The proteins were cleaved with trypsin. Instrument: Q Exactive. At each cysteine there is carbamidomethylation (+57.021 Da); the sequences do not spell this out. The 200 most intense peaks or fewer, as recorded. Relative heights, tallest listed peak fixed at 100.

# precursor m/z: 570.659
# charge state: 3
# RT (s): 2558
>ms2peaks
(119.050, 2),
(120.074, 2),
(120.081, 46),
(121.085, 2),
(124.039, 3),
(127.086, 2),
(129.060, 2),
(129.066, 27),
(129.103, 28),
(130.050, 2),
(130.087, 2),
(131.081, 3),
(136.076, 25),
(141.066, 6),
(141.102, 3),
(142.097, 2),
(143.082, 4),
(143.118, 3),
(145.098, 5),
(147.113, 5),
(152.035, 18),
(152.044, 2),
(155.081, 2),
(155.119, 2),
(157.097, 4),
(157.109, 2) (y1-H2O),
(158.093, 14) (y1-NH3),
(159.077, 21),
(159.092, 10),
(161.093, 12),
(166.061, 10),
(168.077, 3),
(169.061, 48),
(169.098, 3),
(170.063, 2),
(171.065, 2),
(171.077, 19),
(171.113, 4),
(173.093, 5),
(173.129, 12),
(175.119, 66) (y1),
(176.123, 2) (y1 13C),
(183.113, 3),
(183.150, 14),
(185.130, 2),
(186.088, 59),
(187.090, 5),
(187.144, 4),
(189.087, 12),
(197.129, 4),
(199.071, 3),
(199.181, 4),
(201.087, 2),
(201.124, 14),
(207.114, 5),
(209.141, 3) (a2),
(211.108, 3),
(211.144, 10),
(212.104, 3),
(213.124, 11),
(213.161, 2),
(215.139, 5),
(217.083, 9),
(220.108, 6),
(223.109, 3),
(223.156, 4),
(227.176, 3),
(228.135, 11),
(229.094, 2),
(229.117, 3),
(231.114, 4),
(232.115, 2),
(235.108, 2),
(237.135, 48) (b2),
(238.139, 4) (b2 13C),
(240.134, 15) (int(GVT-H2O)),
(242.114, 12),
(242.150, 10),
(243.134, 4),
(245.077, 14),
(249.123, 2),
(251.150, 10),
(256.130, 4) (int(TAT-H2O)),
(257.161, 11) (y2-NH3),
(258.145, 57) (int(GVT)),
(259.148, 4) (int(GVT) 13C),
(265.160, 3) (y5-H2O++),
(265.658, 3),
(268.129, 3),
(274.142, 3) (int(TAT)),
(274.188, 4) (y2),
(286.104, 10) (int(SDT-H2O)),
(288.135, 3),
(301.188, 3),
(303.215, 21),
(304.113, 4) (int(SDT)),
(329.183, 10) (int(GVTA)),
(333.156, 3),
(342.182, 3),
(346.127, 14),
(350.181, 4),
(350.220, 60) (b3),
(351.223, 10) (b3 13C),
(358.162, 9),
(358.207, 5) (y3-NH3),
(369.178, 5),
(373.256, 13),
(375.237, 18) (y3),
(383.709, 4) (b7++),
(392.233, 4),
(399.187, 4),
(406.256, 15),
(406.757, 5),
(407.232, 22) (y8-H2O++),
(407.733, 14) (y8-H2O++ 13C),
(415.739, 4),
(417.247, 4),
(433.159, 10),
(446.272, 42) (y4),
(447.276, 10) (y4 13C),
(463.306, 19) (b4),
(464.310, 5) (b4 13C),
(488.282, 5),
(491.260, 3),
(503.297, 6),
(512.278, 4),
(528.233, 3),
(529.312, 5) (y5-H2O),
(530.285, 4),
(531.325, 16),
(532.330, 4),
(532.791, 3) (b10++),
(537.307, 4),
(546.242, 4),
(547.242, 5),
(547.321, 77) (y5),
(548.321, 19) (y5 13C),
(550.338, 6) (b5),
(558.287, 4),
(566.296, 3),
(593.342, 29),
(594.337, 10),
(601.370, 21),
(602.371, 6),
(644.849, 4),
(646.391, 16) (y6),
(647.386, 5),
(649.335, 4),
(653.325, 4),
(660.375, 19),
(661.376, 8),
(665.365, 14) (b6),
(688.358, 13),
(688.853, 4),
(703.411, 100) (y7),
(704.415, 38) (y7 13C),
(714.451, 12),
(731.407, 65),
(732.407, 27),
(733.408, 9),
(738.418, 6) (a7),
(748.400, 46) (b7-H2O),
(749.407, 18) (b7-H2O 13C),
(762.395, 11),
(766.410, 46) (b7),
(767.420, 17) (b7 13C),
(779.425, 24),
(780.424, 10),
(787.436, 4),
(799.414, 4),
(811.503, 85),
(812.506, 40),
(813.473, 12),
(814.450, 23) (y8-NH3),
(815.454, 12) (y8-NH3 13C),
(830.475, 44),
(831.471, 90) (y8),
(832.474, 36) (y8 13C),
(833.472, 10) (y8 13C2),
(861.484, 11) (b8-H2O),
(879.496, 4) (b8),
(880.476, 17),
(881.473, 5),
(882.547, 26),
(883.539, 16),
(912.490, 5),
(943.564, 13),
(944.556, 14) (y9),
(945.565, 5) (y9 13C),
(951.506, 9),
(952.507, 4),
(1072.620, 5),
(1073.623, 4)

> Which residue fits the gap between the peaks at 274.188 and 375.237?
Observed difference: 101.049. Matching residue: threonine (T). Residue mass: 101.048.

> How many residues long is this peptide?
16 residues long.

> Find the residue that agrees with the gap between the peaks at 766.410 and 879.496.
The gap amounts to 113.086; the matching residue is leucine or isoleucine (L/I) at residue mass 113.084.

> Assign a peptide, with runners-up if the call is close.
VHLLSDTIQGVTATVR
Confidence: confident, 99%

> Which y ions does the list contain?
y1, y2, y3, y4, y5, y6, y7, y8 and y9.

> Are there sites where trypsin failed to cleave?
There are none.

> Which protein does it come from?
Solute carrier family 4 member 11 (Slc4a11, A2AJN7), residues 165 to 180.

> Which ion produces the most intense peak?
The ion observed at m/z 703.411 is y7. It represents the last 7 residues (GVTATVR), charge 1+.